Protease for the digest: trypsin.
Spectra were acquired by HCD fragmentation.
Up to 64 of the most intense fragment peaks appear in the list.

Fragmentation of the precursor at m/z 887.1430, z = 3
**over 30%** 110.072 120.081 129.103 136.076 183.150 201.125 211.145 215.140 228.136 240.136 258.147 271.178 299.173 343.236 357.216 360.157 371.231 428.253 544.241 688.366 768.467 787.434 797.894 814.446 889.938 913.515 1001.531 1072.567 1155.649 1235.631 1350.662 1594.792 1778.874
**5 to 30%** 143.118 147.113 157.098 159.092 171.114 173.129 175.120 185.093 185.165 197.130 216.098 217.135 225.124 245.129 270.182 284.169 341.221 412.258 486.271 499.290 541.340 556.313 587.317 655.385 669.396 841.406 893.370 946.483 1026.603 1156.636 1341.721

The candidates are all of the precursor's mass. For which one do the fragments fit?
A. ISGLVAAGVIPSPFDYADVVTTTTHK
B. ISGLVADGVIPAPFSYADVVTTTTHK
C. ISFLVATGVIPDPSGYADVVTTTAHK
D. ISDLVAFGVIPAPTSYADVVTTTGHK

ISGLVAAGVIPSPFDYADVVTTTTHK (A). Compare the matched b and y ions: 22 for A, 13 for B, 3 for C and 3 for D.

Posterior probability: 0.90
Interpreted peaks: 147.113 y1 | 284.169 y2 | 486.271 y4 | 587.317 y5 | 688.366 y6 | 787.434 y7 | 1001.531 y9 | 1072.567 y10 | 1235.631 y11 | 1350.662 y12 | 1594.792 y14 | 797.894 y14^2+ | 841.406 y15^2+ | 1778.874 y16 | 889.938 y16^2+ | 946.483 y17^2+ | 201.125 b2 | 258.147 b3 | 371.231 b4 | 541.340 b6 | 669.396 b8 | 768.467 b9 | 129.103 y1-H2O | 240.136 b3-H2O | 173.129 a2 | 343.236 a4 | 143.118 internal-GL-CO | 157.098 internal-GV | 171.114 internal-GL | 183.150 internal-IP-CO | 185.093 internal-PS | 211.145 internal-IP | 217.135 internal-PF-CO | 228.136 internal-AGV | 245.129 internal-PF | 270.182 internal-GLV | 299.173 internal-VAAG | 341.221 internal-GLVA | 357.216 internal-SGLV | 360.157 internal-PFD | 544.241 internal-PSPFD | 110.072 imm. H | 120.081 imm. F | 136.076 imm. Y